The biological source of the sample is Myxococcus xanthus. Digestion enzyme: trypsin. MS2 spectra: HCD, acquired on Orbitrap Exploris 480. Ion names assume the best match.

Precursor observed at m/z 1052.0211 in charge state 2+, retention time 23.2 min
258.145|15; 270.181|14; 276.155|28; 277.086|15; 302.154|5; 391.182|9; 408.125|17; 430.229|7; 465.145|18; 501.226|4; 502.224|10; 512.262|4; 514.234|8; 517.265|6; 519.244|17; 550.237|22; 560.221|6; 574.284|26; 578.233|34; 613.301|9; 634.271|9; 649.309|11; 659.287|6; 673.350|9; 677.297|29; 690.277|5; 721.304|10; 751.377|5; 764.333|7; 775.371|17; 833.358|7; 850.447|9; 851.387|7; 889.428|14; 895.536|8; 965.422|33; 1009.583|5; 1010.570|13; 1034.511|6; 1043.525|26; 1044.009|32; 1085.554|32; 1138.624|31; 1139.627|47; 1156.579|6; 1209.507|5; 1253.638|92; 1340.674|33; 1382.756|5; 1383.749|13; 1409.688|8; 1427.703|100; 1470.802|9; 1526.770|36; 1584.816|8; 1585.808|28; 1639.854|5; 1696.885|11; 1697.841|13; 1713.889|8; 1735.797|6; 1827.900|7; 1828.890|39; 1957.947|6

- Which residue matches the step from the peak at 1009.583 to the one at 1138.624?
  The peaks are 129.041 apart, matching glutamate (E) with residue mass 129.043.

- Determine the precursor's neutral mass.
  2102.028 Da. Working: subtract the proton mass 1.00728 from the m/z, then multiply by 2.

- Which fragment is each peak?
  276.16: y2, 391.18: y3, 519.24: y4, 634.27: y5, 721.30: y6, 965.42: y8, 270.18: b3, 895.54: b9, 1009.58: b10, 1138.62: b11, 1382.76: b13, 1584.82: b15, 1827.90: b17, 258.15: y2-H2O, 501.23: y4-H2O, 502.22: y4-NH3, 1043.53: parent-NH3 2+, 690.28: internal PFSDQD

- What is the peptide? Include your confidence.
  GVLVADRLANEPFSDQDEK
Estimated probability: 99%
Other possibilities: none
Probable second peptide in the scan: M[Oxidation]EMGLVSSPAPVSEVGSGPEK (2+, m/z 1052.50): 277.09: b2, 408.13: b3, 430.23: y4, 465.15: b4, 517.27: y5, 574.28: y6, 578.23: b5, 673.35: y7, 677.30: b6, 764.33: b7, 889.43: y9, 1085.55: y11, 1253.64: y13, 1340.67: y14, 1427.70: y15, 1526.77: y16, 1639.85: y17, 1696.89: y18